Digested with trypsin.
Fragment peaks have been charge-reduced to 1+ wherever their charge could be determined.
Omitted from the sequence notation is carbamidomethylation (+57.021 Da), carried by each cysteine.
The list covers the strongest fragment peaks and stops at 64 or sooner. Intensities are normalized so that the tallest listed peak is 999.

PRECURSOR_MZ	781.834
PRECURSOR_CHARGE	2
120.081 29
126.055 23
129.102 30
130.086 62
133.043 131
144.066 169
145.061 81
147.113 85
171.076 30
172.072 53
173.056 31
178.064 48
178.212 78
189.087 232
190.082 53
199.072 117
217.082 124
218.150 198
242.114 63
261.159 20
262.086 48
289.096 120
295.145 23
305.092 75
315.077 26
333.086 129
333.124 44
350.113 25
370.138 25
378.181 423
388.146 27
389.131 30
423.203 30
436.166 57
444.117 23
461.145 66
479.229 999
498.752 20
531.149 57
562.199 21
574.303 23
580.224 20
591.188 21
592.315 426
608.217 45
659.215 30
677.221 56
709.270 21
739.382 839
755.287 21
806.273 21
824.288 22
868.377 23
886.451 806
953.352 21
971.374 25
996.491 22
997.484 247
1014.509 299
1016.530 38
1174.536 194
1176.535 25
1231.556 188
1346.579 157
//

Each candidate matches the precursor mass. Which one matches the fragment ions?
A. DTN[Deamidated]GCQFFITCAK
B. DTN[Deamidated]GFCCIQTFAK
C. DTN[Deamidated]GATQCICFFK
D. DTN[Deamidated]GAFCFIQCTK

DTN[Deamidated]GCQFFITCAK (A).

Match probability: 99%
Fragment assignments: {"479.229": "y4", "739.382": "y6", "886.451": "y7", "592.315": "y5", "378.181": "y3", "1014.509": "y8", "997.484": "y8-NH3", "189.087": "a2", "218.150": "y2", "1174.536": "y9", "1231.556": "y10", "1346.579": "y11", "133.043": "immonium C(cam)", "333.086": "internal-N[Deamidated]GC", "217.082": "b2", "289.096": "internal-CQ", "199.072": "b2-H2O", "147.113": "y1", "145.061": "internal-N[Deamidated]G-CO", "461.145": "internal-N[Deamidated]GCQ", "130.086": "y1-NH3", "436.166": "internal-CQF", "531.149": "b5-H2O", "677.221": "b6", "262.086": "internal-TC", "333.124": "internal-TCA", "173.056": "internal-N[Deamidated]G", "659.215": "b6-H2O", "129.102": "y1-H2O", "423.203": "internal-QFF", "389.131": "b4", "120.081": "immonium F", "295.145": "internal-FF", "574.303": "y5-H2O", "824.288": "b7", "996.491": "y8-H2O", "806.273": "b7-H2O", "953.352": "b8-H2O", "261.159": "internal-FI", "498.752": "y8-H2O++"}